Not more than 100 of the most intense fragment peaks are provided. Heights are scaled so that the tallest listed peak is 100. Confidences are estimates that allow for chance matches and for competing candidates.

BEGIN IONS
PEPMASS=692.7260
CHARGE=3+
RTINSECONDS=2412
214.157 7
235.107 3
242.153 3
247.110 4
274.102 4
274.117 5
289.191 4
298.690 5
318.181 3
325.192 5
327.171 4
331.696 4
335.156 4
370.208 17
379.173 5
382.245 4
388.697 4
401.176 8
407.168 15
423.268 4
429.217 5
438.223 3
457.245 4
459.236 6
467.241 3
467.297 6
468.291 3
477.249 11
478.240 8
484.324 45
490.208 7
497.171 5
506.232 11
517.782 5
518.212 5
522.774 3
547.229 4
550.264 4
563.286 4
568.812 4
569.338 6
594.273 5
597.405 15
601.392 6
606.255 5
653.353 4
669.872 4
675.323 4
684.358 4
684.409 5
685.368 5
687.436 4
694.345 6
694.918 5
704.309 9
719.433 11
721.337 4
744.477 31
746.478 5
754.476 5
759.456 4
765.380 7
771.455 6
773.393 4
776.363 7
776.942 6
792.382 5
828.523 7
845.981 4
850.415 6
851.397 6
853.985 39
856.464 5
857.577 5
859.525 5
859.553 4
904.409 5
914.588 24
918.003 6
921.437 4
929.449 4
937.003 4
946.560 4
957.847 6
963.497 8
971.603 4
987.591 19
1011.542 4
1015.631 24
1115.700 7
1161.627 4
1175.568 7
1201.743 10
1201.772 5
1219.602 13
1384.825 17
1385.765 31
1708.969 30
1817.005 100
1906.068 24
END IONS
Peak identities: y4 (484.32) | y5 +L (597.41) | y6 +F (744.48) | y7 +I (857.58) | y8 +G (914.59) | y9 +T (1015.63) | y11 +SV (1201.74) | y13++ +HV (719.43) | y14++ +D (776.94) | y16++ +PG (853.99) | y17++ +Q (918.00) | y18 +A (1906.07) | b2 +(+57.02)-IA (242.15) | b3 +Q (370.21) | b7 (776.36) | b8++ +V (438.22) | b12 (1219.60) | y4-NH3 (467.30) | y17-H2O (1817.01) | b8-H2O++ (429.22) | a2 (214.16) | internal GIF (318.18) | internal PGDH (407.17) | internal PGDHV (506.23)
Top candidate: (+57.02)-IAQPGDHVSVTGIFLPVLR (0.85); alternatively something unlisted (0.15)
Modifications: carbamidomethylation on the N-terminus
Calculated monoisotopic mass: 2075.1528 Da
Matched intensity: 49%
Backbone bonds with an ion: 13 of 18
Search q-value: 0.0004
Order taken from the database: P4-G5, S9-V10, P16-R19

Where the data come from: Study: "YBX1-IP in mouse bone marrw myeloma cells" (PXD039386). Taxonomy: Mus musculus. Sample conditions: material: bone marrow myeloma cells; treatment: immunoprecipitation with anti-YBX1 antibody; extract: YBX1 immunoprecipitate, in-gel trypsin digest. Cleavage enzyme: trypsin. Acquisition: CID on Q Exactive HF.